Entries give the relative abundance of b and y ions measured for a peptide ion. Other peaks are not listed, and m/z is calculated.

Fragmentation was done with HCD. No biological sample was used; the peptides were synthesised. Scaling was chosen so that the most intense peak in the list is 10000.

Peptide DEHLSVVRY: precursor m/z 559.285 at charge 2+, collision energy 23
182.0812:300 <y1+>;
245.0768:300 <b2+>;
338.1823:700 <y2+>;
382.1357:3899 <b3+>;
437.2507:10000 <y3+>;
468.7485:2700 <b8++>;
495.2198:3501 <b4+>;
501.7720:3101 <y8++>;
536.3191:800 <y4+>;
582.2518:900 <b5+>;
623.3511:6602 <y5+>;
681.3203:400 <b6+>;
736.4352:4199 <y6+>;
780.3887:500 <b7+>;
873.4941:600 <y7+>

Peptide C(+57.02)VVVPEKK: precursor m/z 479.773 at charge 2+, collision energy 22
147.1128:1400 <y1+>;
260.1064:5400 <b2+>;
275.2078:3101 <y2+>;
359.1747:3501 <b3+>;
458.2432:7998 <b4+>;
501.3031:6201 <y4+>;
600.3715:3501 <y5+>;
684.3385:1600 <b6+>;
699.4399:10000 <y6+>;
798.5084:300 <y7+>;
812.4335:400 <b7+>

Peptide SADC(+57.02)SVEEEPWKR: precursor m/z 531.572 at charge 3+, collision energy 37
159.0764:6299 <b2+>;
175.1190:3201 <y1+>;
274.1034:1600 <b3+>;
293.6766:1801 <y4++>;
303.2139:1000 <y2+>;
358.1979:100 <y5++>;
422.7192:400 <y6++>;
434.1340:100 <b4+>;
487.2405:1400 <y7++>;
489.2932:1200 <y3+>;
536.7747:1300 <y8++>;
580.2908:1600 <y9++>;
586.3460:10000 <y4+>;
660.3061:1100 <y10++>;
715.3886:3201 <y5+>;
717.8195:900 <y11++>;
753.3381:100 <y12++>;
844.4312:4399 <y6+>;
973.4738:7700 <y7+>;
1072.5422:2300 <y8+>;
1159.5742:2700 <y9+>

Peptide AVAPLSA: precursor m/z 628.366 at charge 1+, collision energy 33
171.1128:2400 <b2+>;
177.0870:1200 <y2+>;
242.1499:1000 <b3+>;
290.1711:1000 <y3+>;
339.2027:1000 <b4+>;
387.2238:10000 <y4+>;
452.2867:200 <b5+>;
458.2609:2300 <y5+>;
539.3188:100 <b6+>

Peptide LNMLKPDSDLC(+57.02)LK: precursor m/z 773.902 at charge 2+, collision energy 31
147.1128:600 <y1+>;
228.1343:5898 <b2+>;
260.1969:700 <y2+>;
359.1747:5601 <b3+>;
420.2275:1000 <y3+>;
472.2588:800 <b4+>;
474.2288:200 <y8++>;
507.7499:100 <b9++>;
533.3116:1300 <y4+>;
538.2762:700 <y9++>;
594.8183:200 <y10++>;
600.3538:200 <b5+>;
660.3385:500 <y11++>;
717.3600:600 <y12++>;
735.3705:1100 <y6+>;
812.4335:200 <b7+>;
850.3975:400 <y7+>;
947.4503:10000 <y8+>;
1014.4924:600 <b9+>;
1075.5452:2600 <y9+>;
1127.5765:400 <b10+>;
1188.6293:900 <y10+>;
1287.6072:300 <b11+>;
1319.6698:500 <y11+>

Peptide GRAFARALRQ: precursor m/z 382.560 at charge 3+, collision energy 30
147.0764:5332 <y1+>;
214.1299:667 <b2+>;
285.1670:667 <b3+>;
303.1775:1333 <y2+>;
330.1904:2666 <b6++>;
365.7090:1333 <b7++>;
416.2616:2666 <y3+>;
422.2510:3999 <b8++>;
431.2563:3333 <y7++>;
432.2354:3333 <b4+>;
466.7749:10000 <y8++>;
487.2987:5332 <y4+>;
500.3016:667 <b9++>;
503.2725:2000 <b5+>

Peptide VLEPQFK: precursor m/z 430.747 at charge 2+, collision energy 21
147.1128:200 <y1+>;
213.1598:6401 <b2+>;
294.1812:400 <y2+>;
342.2024:1000 <b3+>;
381.2133:400 <y6++>;
422.2398:300 <y3+>;
519.2925:6201 <y4+>;
648.3351:10000 <y5+>;
761.4192:3701 <y6+>

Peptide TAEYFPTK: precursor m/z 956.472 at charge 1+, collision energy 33
147.1128:1200 <y1+>;
173.0921:1700 <b2+>;
248.1605:1500 <y2+>;
302.1347:5098 <b3+>;
345.2133:10000 <y3+>;
465.1980:1899 <b4+>;
492.2816:2600 <y4+>;
612.2664:300 <b5+>;
655.3450:700 <y5+>;
784.3876:300 <y6+>

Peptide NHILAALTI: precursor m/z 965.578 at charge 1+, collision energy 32
252.1091:9800 <b2+>;
365.1932:10000 <b3+>;
478.2773:3899 <b4+>;
549.3143:4299 <b5+>;
620.3515:6099 <b6+>;
733.4355:2000 <b7+>;
834.4832:600 <b8+>

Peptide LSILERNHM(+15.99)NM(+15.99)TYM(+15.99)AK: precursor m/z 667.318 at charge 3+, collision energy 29
147.1128:5137 <y1+>;
201.1234:8242 <b2+>;
218.1499:2703 <y2+>;
314.2074:2297 <b3+>;
365.1853:1892 <y3+>;
482.2722:3918 <b8++>;
519.2087:1487 <y8++>;
528.2487:1621 <y4+>;
587.7381:1216 <y9++>;
612.8113:2703 <b10++>;
629.2963:2433 <y5+>;
686.3290:1757 <b11++>;
712.4352:676 <b6+>;
722.8101:1892 <y11++>;
736.8528:1216 <b12++>;
776.3317:676 <y6+>;
787.3314:6079 <y12++>;
818.3845:2297 <b13++>;
843.8735:10000 <y13++>;
890.3746:3379 <y7+>;
891.9022:2568 <b14++>;
900.4155:6353 <y14++>;
927.4208:1487 <b15++>;
943.9315:7974 <y15++>;
963.5370:2974 <b8+>;
1037.4100:1081 <y8+>

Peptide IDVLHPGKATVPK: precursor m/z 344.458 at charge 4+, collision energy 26
147.1128:3416 <y1+>;
229.1183:1464 <b2+>;
244.1656:9023 <y2+>;
266.5008:975 <y8+++>;
289.6685:244 <b5++>;
312.1871:1219 <y9+++>;
328.1867:975 <b3+>;
343.2340:975 <y3+>;
349.8818:1219 <y10+++>;
382.9046:2439 <y11+++>;
399.2476:10000 <y8++>;
421.2469:4146 <y12+++>;
444.2816:975 <y4+>;
467.7771:5854 <y9++>;
515.3188:2195 <y5+>;
524.3191:8291 <y10++>;
573.8533:488 <y11++>;
643.4138:244 <y6+>;
700.4352:975 <y7+>;
797.4880:9756 <y8+>

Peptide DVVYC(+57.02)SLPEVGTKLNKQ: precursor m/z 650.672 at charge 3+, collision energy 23
147.0764:1200 <y1+>;
215.1026:4099 <b2+>;
275.1714:100 <y2+>;
314.1711:3201 <b3+>;
477.2344:500 <b4+>;
557.3168:1899 <y10++>;
613.8588:700 <y11++>;
657.3748:2900 <y12++>;
737.3901:6099 <y13++>;
788.4625:300 <y7+>;
818.9218:10000 <y14++>;
868.4560:4199 <y15++>;
902.4691:300 <b16++>;
1113.6262:700 <y10+>

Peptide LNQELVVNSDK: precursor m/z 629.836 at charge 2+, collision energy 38
147.1128:5000 <y1+>;
228.1343:3101 <b2+>;
262.1397:2100 <y2+>;
349.1718:4700 <y3+>;
356.1928:2600 <b3+>;
452.2427:1500 <y8++>;
463.2147:8701 <y4+>;
485.2354:1200 <b4+>;
562.2831:10000 <y5+>;
661.3515:5698 <y6+>;
774.4356:4299 <y7+>;
903.4782:3799 <y8+>;
1031.5367:1500 <y9+>

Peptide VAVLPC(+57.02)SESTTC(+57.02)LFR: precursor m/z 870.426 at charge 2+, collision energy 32
171.1128:3999 <b2+>;
175.1190:500 <y1+>;
270.1812:8101 <b3+>;
322.1874:300 <y2+>;
383.2653:600 <b4+>;
435.2714:100 <y3+>;
595.3021:400 <y4+>;
630.7710:200 <y10++>;
679.2974:5400 <y11++>;
696.3497:500 <y5+>;
735.8394:900 <y12++>;
797.3975:500 <y6+>;
884.4294:1400 <y7+>;
1013.4720:700 <y8+>;
1100.5040:2300 <y9+>;
1260.5348:1300 <y10+>;
1357.5875:10000 <y11+>;
1470.6715:600 <y12+>